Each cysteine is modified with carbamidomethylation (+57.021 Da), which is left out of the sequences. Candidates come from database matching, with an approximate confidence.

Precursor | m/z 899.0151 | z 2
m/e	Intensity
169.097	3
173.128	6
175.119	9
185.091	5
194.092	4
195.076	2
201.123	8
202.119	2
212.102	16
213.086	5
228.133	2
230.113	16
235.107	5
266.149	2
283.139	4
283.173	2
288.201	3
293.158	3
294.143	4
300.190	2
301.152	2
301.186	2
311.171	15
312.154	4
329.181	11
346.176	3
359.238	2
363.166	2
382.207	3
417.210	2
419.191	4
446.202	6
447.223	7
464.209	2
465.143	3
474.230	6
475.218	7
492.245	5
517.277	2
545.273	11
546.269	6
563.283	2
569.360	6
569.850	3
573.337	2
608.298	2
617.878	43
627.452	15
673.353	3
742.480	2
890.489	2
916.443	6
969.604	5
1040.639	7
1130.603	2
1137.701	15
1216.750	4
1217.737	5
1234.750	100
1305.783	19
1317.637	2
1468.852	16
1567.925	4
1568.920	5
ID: QTVYAPPAGAVDLLLIR
Confidence: 99%
Formula: C83H137N21O23; Protein: Phosphoglycerate mutase family protein (SPO1970, Q5LS00); Taxon: Ruegeria pomeroyi; Neutral mass: 1796.016 Da; Order not fixed by the main ion series: Q1-T2, G9-V11
Explained peaks:
int. AP: 169.10
int. TV-CO: 173.13
y1: 175.12
int. TV: 201.12
a2: 202.12
b2-H2O: 212.10
b2-NH3: 213.09
int. GAV: 228.13
b2: 230.11
int. YA: 235.11
int. APP: 266.15
y2: 288.20
a3: 301.19
b3-H2O: 311.17
b3-NH3: 312.15
b3: 329.18
b4-H2O: 474.23
b4-NH3: 475.22
b4: 492.25
b5-H2O: 545.27
b5: 563.28
y11(2+): 569.36
y12(2+): 617.88
y5: 627.45
y6: 742.48
precursor-NH3(2+): 890.49
y9: 969.60
y10: 1040.64
y11: 1137.70
y12-H2O: 1216.75
y12-NH3: 1217.74
y12: 1234.75
y13: 1305.78
y14: 1468.85
y15: 1567.93
y15 M+1: 1568.92

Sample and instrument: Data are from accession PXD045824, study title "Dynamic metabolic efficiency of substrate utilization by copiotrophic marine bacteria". Organisms in this study: Alteromonas macleodii and Ruegeria pomeroyi DSS-3. Sample details: strain: DSS-3; material: cells; medium: acetate. The protease used was trypsin. For these measurements the instrument was Orbitrap Fusion.